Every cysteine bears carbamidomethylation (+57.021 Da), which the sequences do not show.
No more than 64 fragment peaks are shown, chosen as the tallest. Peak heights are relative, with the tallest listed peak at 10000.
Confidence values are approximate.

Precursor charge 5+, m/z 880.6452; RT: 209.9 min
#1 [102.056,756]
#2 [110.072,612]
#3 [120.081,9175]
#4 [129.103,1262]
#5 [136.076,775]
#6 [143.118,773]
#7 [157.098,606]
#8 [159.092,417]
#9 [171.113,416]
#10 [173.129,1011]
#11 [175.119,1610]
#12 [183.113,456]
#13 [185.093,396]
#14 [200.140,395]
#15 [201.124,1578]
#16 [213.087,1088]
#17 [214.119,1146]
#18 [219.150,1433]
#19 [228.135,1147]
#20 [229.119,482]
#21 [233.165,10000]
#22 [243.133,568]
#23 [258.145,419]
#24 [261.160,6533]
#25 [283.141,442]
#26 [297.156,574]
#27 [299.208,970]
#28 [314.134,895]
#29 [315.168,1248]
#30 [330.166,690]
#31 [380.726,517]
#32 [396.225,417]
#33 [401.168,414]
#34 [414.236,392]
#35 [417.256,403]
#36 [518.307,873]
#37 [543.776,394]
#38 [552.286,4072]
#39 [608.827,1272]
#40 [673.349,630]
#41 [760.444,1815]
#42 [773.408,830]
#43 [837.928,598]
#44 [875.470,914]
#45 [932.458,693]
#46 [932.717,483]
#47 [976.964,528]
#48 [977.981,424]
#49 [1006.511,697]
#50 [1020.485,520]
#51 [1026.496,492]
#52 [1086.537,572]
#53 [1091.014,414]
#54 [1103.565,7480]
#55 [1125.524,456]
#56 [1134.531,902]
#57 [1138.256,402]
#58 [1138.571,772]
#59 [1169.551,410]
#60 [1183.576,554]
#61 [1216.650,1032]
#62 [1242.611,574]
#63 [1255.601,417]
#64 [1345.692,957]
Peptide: IFVGGLSPDTPEEKIREYFGGFGEVESIELPMDNKTNKR (fairly confident, 90%)
Modified residues: none; Formula: C196H304N50O63S; Calculated mass: 4398.1842 Da; Backbone bonds with an ion: 12 of 38; Protein match: Heterogeneous nuclear ribonucleoprotein D0 (HNRNPD, Q14103); Residues the ladder does not order: I1-F2, V3-S7, P8-V25, S27-I28, N34-K35, T36-K38
Ions assigned: 233.165 a2 | 120.081 Imm-F | 1103.565 y9 | 261.160 b2 | 552.286 y9^2 | 760.444 y6 | 175.119 y1 | 201.124 int. LS | 608.827 y10^2 | 129.103 int. VG-CO | 315.168 int. GGLS | 228.135 int. GGL | 214.119 int. VGG | 213.087 int. PD | 1216.650 y10 | 173.129 int. LS-CO | 1345.692 y11 | 875.470 y7 | 314.134 int. PDT | 518.307 y4 | 773.408 y13^2 | 136.076 Imm-Y | 143.118 int. GL-CO | 1138.571 b21-NH3^2 | 102.056 Imm-E | 1006.511 y8 | 330.166 int. ESI | 673.349 y11^2 | 157.098 int. VG | 837.928 y14^2 | 1242.611 y32^3 | 1086.537 y9-NH3 | 243.133 int. IE | 380.726 y6^2 | 229.119 int. EV | 183.113 int. LS-H2O | 258.145 int. EK | 171.113 int. GL | 401.168 int. SPDT | 185.093 int. SP | 543.776 y9-NH3^2

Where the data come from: The specimen is from Homo sapiens. The sample: material: peripheral blood mononuclear cells; treatment: untreated control; extract: nuclear proteins; method: Q Exactive LC-MS/MS. Peptides were produced with trypsin as the protease. How were the ions fragmented? By HCD.